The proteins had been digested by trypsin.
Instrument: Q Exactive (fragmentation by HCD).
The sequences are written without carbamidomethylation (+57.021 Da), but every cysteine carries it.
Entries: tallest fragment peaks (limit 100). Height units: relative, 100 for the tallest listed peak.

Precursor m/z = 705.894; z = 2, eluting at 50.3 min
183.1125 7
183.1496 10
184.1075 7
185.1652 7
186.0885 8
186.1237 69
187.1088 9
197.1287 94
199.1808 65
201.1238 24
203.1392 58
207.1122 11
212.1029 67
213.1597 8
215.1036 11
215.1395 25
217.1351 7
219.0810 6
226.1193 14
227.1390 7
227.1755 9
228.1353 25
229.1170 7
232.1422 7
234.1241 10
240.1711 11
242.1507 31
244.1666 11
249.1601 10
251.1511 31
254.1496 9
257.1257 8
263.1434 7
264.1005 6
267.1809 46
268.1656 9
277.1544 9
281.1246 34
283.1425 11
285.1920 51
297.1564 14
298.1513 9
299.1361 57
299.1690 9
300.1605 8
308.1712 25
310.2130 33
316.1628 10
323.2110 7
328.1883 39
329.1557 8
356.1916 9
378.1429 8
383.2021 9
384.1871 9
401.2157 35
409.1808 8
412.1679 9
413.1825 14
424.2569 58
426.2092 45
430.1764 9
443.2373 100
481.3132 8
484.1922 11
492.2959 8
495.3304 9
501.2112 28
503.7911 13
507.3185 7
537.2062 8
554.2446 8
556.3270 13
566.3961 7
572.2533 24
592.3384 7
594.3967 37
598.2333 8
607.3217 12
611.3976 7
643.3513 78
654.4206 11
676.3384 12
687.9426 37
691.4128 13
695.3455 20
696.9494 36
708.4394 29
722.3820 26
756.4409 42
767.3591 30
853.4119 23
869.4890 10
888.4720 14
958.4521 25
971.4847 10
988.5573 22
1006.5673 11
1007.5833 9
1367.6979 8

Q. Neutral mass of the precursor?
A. (m/z − 1.00728) × 2 = 1409.773 Da.

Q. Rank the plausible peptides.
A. {"GKVPVINPNSMAAL": "high, 99%"}

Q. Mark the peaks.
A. 186.1237: b2 | 203.1392: y2 | 267.1809: b3-H2O | 268.1656: b3-NH3 | 285.1920: b3 | 481.3132: b5 | 503.7911: b10^2 | 594.3967: b6 | 691.4128: b7-NH3 | 708.4394: b7 | 988.5573: b10-H2O | 1006.5673: b10

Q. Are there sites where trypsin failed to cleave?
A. 1 found, after K2.

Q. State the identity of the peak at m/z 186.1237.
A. For m/z 186.1237, the assignment is b2: the first 2 residues (GK), charge 1+.